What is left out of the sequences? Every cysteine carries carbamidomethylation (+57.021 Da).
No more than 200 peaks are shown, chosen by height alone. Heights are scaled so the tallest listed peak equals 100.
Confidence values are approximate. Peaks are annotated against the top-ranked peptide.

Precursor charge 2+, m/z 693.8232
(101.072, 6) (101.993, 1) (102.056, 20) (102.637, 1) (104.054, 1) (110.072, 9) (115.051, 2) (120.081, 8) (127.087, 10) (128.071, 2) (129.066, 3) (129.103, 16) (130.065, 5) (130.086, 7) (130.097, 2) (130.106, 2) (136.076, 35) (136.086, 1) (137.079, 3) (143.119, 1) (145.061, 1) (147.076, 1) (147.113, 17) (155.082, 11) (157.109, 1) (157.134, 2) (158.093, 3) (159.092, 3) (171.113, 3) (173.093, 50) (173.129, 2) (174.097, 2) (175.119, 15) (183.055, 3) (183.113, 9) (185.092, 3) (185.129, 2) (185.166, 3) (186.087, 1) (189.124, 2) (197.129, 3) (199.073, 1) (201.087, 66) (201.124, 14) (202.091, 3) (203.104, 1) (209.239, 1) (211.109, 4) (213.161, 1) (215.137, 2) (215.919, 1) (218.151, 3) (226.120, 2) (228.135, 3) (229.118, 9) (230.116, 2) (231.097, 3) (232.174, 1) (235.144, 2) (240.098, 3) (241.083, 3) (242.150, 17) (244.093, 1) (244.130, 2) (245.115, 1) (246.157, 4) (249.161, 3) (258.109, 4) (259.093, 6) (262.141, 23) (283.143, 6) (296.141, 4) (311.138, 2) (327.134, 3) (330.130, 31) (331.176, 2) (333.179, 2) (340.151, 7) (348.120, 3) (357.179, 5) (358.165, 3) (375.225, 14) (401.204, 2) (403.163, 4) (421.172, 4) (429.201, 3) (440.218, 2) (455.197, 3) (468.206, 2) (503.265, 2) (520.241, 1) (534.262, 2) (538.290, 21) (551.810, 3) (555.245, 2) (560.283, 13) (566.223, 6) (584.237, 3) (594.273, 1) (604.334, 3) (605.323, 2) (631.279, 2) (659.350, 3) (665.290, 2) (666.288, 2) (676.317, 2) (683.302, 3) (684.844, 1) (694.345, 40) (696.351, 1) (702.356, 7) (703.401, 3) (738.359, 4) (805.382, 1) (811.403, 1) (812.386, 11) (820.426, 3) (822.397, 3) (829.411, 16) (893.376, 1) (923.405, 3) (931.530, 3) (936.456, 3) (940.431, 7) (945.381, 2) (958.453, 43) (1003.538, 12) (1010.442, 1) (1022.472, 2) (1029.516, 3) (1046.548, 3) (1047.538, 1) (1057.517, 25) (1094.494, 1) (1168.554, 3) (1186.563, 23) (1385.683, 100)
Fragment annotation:
101.072 immonium Q
102.056 immonium E
129.103 y1-H2O
130.086 y1-NH3
136.076 immonium Y
137.079 immonium Y 13C
147.113 y1
173.093 a2
174.097 a2 13C
201.087 b2
201.124 int(EV-CO)
202.091 b2 13C
211.109 int(EV-H2O)
229.118 int(EV)
230.116 int(EQ-CO)
231.097 int(EE-CO)
240.098 int(EQ-H2O)
241.083 int(EE-H2O)
244.130 y2-H2O
245.115 y2-NH3
258.109 int(EQ)
259.093 int(EE)
262.141 y2
327.134 int(YY)
330.130 b3
340.151 int(EEV-H2O)
357.179 int(VEQ)
358.165 int(EEV)
375.225 y3
401.204 a4
403.163 int(EQY-H2O)
421.172 int(EQY)
429.201 b4
440.218 int(YYI)
455.197 int(QYY)
520.241 int(VEQY)
538.290 y4
555.245 int(YYID)
584.237 int(EQYY)
811.403 y6-H2O
812.386 y6-NH3
829.411 y6
958.453 y7
1057.517 y8
1168.554 y9-H2O
1186.563 y9
Likeliest peptide: AEEVEQYYIDK (secure)
Mods: none
Monoisotopic mass: 1385.6351 Da
Cleavages seen: 8 of 10
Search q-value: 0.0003

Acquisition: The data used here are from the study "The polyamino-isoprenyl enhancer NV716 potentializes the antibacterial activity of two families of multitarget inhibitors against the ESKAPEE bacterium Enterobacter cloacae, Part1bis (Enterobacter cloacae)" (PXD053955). The biological source of the sample is Enterobacter cloacae. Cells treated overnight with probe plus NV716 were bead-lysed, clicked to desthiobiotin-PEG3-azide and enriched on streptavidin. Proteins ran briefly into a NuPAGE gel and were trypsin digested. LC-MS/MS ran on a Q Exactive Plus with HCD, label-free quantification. The sample: strain: ATCC 23355; material: cell lysate; extract: streptavidin enrichment of click-labelled proteins. Protein cleavage by trypsin. Note that the instrument was Q Exactive Plus. These are deconvoluted peaks, so an ion of higher charge, the precursor included, can appear at its 1+ m/z.